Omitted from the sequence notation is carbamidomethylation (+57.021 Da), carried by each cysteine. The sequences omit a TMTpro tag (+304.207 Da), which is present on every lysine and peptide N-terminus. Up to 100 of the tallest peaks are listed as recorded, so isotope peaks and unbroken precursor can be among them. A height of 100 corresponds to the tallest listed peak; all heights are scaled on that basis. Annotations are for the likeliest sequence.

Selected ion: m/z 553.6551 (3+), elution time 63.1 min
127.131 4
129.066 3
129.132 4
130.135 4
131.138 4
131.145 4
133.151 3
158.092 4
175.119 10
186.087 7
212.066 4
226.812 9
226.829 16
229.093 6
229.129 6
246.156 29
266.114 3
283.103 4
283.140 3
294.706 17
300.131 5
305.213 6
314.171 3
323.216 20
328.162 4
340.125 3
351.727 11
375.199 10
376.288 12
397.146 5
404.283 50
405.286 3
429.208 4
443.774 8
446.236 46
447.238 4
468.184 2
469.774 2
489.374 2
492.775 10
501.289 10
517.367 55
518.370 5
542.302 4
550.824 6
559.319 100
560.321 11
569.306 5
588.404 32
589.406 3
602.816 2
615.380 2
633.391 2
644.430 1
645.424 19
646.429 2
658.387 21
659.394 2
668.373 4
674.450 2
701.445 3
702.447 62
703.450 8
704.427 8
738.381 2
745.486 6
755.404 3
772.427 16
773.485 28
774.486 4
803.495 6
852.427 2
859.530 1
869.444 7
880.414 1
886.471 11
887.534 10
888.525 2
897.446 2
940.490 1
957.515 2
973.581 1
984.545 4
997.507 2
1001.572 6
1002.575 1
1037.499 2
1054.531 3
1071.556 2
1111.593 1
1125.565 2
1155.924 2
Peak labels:
127.131,tag reporter
129.066,int(AG)
129.132,tag reporter
130.135,tag reporter
131.138,tag reporter
131.145,tag reporter
133.151,tag reporter
158.092,y1-NH3
175.119,y1
186.087,int(AN)
229.093,int(NN)
229.129,y2-NH3
246.156,y2
300.131,int(ANN)
305.213,tag ion
314.171,int(LAE)
328.162,int(NNV)
375.199,y3
376.288,a1
404.283,b1
405.286,b1 13C
429.208,y4-NH3
446.236,y4
447.238,y4 13C
489.374,a2
517.367,b2
518.370,b2 13C
559.319,y5
560.321,y5 13C
588.404,b3
589.406,b3 13C
645.424,b4
646.429,b4 13C
658.387,y6
659.394,y6 13C
674.450,a5
702.447,b5
703.450,b5 13C
745.486,a6
755.404,y7-NH3
772.427,y7
773.485,b6
774.486,b6 13C
859.530,a7
869.444,y8-NH3
886.471,y8
887.534,b7
940.490,y9-NH3
957.515,y9
973.581,a8
984.545,b8-NH3
997.507,y10-NH3
1001.572,b8
1002.575,b8 13C
1054.531,y11-NH3
1071.556,y11
1125.565,y12-NH3
Likeliest peptide: VIAGGANNVLAEAR
Reliability: 99%
Theoretical neutral mass: 1657.9436 Da
Explained intensity: 78%
Protein match: Leucine dehydrogenase (Bd2028, Q6MLI1)
Taxon: Bdellovibrio bacteriovorus
Neutral mass: 1657.943 Da
Order taken from the database: none

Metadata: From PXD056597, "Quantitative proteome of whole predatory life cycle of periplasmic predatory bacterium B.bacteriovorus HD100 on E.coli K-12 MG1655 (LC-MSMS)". The sample is from Bdellovibrio bacteriovorus HD100. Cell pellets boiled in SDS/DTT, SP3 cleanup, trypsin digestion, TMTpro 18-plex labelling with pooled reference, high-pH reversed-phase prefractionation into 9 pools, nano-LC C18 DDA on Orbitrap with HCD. Experimental condition: strain: HD100 and K-12 MG1655; material: cell pellet; genotype: wild type; medium: Ca/HEPES buffer. Proteolysis was carried out with trypsin. The peptides were measured on Orbitrap Fusion Lumos.